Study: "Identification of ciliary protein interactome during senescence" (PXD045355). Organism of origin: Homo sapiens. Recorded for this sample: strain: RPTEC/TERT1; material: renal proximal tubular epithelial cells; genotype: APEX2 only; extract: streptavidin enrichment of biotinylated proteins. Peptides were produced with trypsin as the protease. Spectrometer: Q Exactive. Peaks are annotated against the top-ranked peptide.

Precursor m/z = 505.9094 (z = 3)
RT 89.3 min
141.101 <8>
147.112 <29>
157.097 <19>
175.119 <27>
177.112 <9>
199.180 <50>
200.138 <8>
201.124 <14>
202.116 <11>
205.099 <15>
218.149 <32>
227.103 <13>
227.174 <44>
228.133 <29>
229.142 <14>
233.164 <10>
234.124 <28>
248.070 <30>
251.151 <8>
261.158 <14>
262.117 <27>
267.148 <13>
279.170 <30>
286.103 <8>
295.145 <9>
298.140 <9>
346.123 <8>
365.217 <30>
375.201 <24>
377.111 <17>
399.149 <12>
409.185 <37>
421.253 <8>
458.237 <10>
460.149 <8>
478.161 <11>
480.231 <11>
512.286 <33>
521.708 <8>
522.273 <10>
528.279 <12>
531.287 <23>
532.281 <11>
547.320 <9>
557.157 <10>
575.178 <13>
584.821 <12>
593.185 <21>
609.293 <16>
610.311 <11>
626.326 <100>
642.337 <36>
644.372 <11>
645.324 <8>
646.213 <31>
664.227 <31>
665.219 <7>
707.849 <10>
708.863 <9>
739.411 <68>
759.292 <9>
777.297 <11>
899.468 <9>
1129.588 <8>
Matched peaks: 147.112 (y1+ +K); 218.149 (y2+ +A); 365.217 (y3+ +F); 512.286 (y4+ +F); 626.326 (y5+ +N); 739.411 (y6+ +I); 248.070 (b2+ +SC(cam)); 377.111 (b3+ +E); 478.161 (b4+ +T); 593.185 (b5+ +D); 664.227 (b6+ +A); 200.138 (y2-H2O+); 201.124 (y2-NH3+); 460.149 (b4-H2O+); 575.178 (b5-H2O+); 646.213 (b6-H2O+); 759.292 (b7-H2O+); 199.180 (internal-LI-CO); 227.174 (internal-LI); 228.133 (internal-IN); 234.124 (internal-NF-CO); 262.117 (internal-NF); 267.148 (internal-FF-CO); 295.145 (internal-FF); 346.123 (internal-ETD); 375.201 (internal-INF); 409.185 (internal-NFF); 522.273 (internal-INFF)
Matches:
1) SC(cam)ETDALINFFAK (prob. 0.99)
Modifications: carbamidomethylation on C2 | Elemental formula: C67H102N16O22S | Monoisotopic mass: 1514.7075 Da | Bond coverage: 11 of 12 | From protein: Protein transport protein Sec24D (SEC24D, O94855) | Neutral mass: 1514.706 Da | Stretches of unproven order: S1-C2